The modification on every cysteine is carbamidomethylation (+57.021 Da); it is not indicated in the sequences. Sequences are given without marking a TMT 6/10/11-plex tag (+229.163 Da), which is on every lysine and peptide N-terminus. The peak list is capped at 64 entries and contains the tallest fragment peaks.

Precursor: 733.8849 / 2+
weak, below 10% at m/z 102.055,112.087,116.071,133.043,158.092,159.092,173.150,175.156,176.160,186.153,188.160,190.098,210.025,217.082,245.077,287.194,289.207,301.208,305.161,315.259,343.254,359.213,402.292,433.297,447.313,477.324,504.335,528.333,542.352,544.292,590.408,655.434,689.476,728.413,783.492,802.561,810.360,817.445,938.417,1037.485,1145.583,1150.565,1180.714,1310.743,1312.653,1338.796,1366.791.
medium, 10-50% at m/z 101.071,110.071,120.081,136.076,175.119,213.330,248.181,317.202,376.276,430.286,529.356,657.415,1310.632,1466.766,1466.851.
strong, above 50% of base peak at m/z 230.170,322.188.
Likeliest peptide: SIVQCVNDFR
Estimated probability: 99%
Runners-up: n/a
PTMs: only the fixed ones; Calculated monoisotopic mass: 1465.7550 Da; Bond coverage: 7 of 9; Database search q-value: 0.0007; Source protein: Triacylglycerol hydrolase DDHD2 (DDHD2, O94830); Position in protein: 233-242; Neutral mass: 1465.755 Da
Ion assignments:
230.170 intact tag
322.188 y2
175.119 y1
1466.766 p
317.202 b1
430.286 b2
529.356 b3
120.081 imm F
657.415 b4
101.071 imm Q
1145.583 b8
133.043 imm C(cam)
817.445 b5
158.092 y1-NH3
402.292 a2
305.161 y2-NH3
289.207 a1
112.087 imm R-NH3
938.417 y7
810.360 y6
1150.565 y9
1037.485 y8

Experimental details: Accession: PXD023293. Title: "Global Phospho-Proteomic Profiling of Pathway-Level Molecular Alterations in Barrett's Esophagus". Sampled organism(s): Homo sapiens. Recorded for this sample: material: esophageal biopsy; multiplexed: Barrett's esophagus, paired adjacent normal and non-Barrett's control biopsies. The proteins underwent trypsin digestion. The experiment used Q Exactive HF-X as its mass spectrometer. Charge deconvolution was applied to those fragments whose charge was readable.